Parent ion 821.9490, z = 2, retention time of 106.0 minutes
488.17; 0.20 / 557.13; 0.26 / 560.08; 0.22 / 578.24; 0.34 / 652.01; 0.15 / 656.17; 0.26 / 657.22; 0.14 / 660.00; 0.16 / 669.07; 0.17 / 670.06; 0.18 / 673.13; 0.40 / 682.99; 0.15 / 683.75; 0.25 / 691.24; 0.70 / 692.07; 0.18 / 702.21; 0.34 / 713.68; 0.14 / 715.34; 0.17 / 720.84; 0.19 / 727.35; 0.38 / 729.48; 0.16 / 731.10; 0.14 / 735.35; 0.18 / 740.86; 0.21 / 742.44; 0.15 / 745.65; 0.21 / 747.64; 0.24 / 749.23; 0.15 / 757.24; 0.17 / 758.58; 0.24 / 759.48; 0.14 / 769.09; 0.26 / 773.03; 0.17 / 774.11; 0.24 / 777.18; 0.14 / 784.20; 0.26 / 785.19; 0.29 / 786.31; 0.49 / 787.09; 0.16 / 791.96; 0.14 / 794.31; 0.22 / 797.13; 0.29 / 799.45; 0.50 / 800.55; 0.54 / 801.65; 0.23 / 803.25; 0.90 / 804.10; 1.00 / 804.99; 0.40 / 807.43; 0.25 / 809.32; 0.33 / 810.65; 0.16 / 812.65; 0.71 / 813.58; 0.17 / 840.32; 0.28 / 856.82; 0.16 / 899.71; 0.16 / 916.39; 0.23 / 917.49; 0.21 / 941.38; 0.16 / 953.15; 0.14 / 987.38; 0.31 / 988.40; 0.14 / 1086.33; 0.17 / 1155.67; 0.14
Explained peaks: [(488.17, "y4"), (702.21, "y6"), (803.25, "y7"), (916.39, "y8"), (987.38, "y9"), (1086.33, "y10"), (557.13, "b5"), (656.17, "b6"), (727.35, "b7"), (840.32, "b8"), (941.38, "b9"), (1155.67, "b11"), (812.65, "prec-H2O++"), (657.22, "b6 13C"), (988.40, "y9 13C")]
Interpretation: (+26)-FNVGLVAITDVQNAR - strong
Calculated mass: 1641.8839 Da | Explained intensity: 27% | Bonds covered: 6 of 14 | From protein: Outer membrane protein TolC (tolC, P02930) | Residues: 166-180 | Species: Escherichia coli | Neutral mass: 1641.883 Da | Stretches of unproven order: F1-L5, D10-V11, Q12-R15

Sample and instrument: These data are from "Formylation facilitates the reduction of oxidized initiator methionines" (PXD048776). The sample is from Escherichia coli. Experimental condition: method: C18 nanoLC, Orbitrap Fusion Lumos, positive mode, DDA CID. Proteolysis: trypsin. Fragmented by CID. Expect fragment mass errors of up to 0.5 m/z.